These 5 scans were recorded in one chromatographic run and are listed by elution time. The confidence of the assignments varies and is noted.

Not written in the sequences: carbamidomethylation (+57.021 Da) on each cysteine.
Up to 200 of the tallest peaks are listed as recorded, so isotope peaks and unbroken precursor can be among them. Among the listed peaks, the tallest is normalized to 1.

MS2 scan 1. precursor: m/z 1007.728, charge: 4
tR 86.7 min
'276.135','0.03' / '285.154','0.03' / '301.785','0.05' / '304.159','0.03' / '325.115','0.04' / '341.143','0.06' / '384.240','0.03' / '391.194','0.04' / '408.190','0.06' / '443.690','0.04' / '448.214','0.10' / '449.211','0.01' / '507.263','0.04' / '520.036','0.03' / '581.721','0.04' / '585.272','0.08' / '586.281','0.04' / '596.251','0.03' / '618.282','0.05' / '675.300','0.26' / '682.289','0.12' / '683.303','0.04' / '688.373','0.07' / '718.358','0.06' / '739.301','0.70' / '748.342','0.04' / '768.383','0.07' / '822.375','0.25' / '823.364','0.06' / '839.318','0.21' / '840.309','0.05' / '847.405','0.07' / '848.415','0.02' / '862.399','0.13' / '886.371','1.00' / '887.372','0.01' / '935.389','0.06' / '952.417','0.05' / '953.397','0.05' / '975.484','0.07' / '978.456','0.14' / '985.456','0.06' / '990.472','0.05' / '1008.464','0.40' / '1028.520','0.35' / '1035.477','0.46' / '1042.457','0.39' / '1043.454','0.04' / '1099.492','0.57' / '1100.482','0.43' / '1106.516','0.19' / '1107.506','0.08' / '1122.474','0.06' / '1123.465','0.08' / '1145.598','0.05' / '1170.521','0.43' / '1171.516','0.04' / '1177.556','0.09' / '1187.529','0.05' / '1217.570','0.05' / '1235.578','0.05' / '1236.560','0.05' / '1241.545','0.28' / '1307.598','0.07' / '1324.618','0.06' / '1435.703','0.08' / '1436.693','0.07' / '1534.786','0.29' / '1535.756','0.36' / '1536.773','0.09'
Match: LGFQNKPDQPFYVPYNTM(+15.99)TDLSTLAAGGVFGSM(+15.99)GSER (0.90)
Modified residues: oxidation on M18 and oxidation on M33
Elemental formula: C178H267N45O58S2
Fragment ions:
y2: 304.159
y3: 391.194
y4: 448.214
y6: 682.289
y7: 739.301
y8: 886.371
y8^2: 443.690
y9: 985.456
y10: 1042.457
y11: 1099.492
y12: 1170.521
y13: 1241.545
b6: 688.373
b9: 1028.520
b12: 1435.703
b12^2: 718.358
b13: 1534.786
y6-CH4SO: 618.282
y8-CH4SO: 822.375
y12-CH4SO: 1106.516
y13-CH4SO: 1177.556
internal-FQ: 276.135
internal-AGGV: 285.154
internal-PDQ: 341.143
internal-PFY: 408.190
internal-PFYV: 507.263
y8 isotope: 887.372
y10 isotope: 1043.454
y12 isotope: 1171.516

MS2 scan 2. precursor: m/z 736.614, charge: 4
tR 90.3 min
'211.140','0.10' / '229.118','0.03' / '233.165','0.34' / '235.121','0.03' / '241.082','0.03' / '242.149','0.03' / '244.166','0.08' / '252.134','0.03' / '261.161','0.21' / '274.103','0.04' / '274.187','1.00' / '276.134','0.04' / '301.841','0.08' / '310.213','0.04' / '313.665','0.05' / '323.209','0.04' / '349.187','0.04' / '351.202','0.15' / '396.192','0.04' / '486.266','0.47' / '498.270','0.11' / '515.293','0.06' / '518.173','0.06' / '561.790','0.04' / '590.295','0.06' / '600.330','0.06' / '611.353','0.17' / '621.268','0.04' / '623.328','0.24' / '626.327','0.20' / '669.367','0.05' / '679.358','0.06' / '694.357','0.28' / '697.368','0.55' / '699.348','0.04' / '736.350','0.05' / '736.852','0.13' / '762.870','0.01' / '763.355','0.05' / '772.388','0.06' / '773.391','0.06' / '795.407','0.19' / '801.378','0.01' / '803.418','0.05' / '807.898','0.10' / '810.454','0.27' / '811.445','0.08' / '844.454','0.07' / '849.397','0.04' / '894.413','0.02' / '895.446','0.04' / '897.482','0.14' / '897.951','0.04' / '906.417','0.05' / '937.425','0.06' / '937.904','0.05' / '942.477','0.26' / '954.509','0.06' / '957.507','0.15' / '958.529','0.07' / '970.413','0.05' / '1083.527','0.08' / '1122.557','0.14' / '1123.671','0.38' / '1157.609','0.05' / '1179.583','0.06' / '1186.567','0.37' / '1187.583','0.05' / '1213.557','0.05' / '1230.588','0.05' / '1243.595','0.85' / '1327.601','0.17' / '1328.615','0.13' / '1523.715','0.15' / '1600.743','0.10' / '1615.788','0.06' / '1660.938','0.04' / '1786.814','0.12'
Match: IFPPGVFQALSGEEDLGPM(+15.99)FTAHPDVR (0.99)
Modified residues: oxidation on M19
Elemental formula: C134H199N33O40S
Fragment ions:
y2: 274.187
y4: 486.266
y5: 623.328
y6: 694.357
y7: 795.407
y8: 942.477
y10: 1186.567
y10^3: 396.192
y11: 1243.595
y14: 1600.743
y16: 1786.814
y17^2: 937.425
b2: 261.161
b6: 611.353
b9: 957.507
y4-NH3^2: 235.121
y11-CH4SO: 1179.583
a2: 233.165
internal-DL: 229.118
internal-PPG: 252.134
internal-SGE: 274.103
internal-FQ: 276.134
internal-PPGV: 351.202
internal-PPGVF: 498.270
internal-PPGVFQ: 626.327

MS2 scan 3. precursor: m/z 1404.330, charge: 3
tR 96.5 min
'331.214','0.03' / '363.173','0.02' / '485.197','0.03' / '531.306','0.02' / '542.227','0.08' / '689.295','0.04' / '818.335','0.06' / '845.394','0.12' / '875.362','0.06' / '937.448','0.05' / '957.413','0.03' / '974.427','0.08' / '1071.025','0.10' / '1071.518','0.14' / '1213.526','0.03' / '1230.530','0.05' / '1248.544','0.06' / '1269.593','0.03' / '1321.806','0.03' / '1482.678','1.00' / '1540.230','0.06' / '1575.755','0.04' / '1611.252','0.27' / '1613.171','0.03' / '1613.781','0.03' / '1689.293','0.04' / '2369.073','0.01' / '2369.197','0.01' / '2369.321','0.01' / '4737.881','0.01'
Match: QTSGQGFEGVAADPNTLSYFPAVAIAEASVEEEGQEAERR (0.60); or anything else (0.40)
Fragment ions:
y2: 331.214
y4: 531.306
y15^2: 845.394
y17^2: 937.448
y20^2: 1071.025
y23^2: 1269.593
b13: 1248.544
b5-NH3: 485.197
b6-NH3: 542.227
b7-NH3: 689.295
b8-NH3: 818.335
b9-NH3: 875.362
b10-NH3: 974.427
b13-H2O: 1230.530
y20^2 isotope: 1071.518

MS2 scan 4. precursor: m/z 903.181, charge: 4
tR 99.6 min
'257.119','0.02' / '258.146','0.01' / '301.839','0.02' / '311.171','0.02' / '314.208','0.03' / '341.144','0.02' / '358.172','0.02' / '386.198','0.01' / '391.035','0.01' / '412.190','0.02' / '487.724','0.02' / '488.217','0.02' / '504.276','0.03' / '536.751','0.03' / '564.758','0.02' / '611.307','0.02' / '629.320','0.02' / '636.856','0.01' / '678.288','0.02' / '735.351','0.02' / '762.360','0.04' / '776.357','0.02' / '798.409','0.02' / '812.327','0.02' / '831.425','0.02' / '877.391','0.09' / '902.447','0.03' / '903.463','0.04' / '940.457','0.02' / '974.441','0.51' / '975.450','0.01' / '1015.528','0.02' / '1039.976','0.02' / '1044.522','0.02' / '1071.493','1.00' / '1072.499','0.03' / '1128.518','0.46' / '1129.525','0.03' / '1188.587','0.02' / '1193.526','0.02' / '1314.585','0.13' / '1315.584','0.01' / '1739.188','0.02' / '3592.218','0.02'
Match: VTQQTAM(+15.99)TFDAAATFFHLANIWGPPDEETQQK (0.90)
Modified residues: oxidation on M7
Elemental formula: C161H237N41O52S
Fragment ions:
y4: 504.276
y6: 762.360
y8: 974.441
y8^2: 487.724
y9: 1071.493
y10: 1128.518
y10^2: 564.758
y11: 1314.585
b6: 629.320
b7: 776.357
b8: 877.391
y2-NH3: 258.146
y3-NH3: 386.198
b3-H2O: 311.171
b6-H2O: 611.307
b11-NH3: 1193.526
internal-TQQ: 358.172
y8 isotope: 975.450
y9 isotope: 1072.499
y10 isotope: 1129.525
y11 isotope: 1315.584

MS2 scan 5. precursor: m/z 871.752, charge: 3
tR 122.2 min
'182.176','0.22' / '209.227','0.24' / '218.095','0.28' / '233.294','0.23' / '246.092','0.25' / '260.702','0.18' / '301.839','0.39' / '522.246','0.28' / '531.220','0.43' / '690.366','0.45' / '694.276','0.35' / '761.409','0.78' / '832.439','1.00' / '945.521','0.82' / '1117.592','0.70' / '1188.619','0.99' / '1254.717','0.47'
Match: NMADVYPSLSEM(+15.99)AATALAALEEATK (0.90)
Modified residues: oxidation on M12
Elemental formula: C111H181N27O41S2
Fragment ions:
y6: 690.366
y7: 761.409
y8: 832.439
y9: 945.521
y11: 1117.592
b2: 246.092
b5: 531.220
b6: 694.276
a2: 218.095

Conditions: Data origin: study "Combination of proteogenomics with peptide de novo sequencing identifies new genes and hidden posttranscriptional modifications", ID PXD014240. The sample analysed here came from Sordaria macrospora. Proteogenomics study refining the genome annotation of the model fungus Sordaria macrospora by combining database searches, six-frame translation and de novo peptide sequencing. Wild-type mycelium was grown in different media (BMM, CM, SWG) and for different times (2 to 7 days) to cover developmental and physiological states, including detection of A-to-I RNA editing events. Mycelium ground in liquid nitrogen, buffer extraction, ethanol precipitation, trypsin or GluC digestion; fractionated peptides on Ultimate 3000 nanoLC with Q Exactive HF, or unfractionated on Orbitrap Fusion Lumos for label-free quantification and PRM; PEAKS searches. The sample: strain: R19027 (wild type); genotype: wild type; genome: PRJNA391581; material: mycelium; time: 7 days; medium: BMM liquid medium; method: trypsin digestion, pH 8. The enzyme used for digestion was trypsin.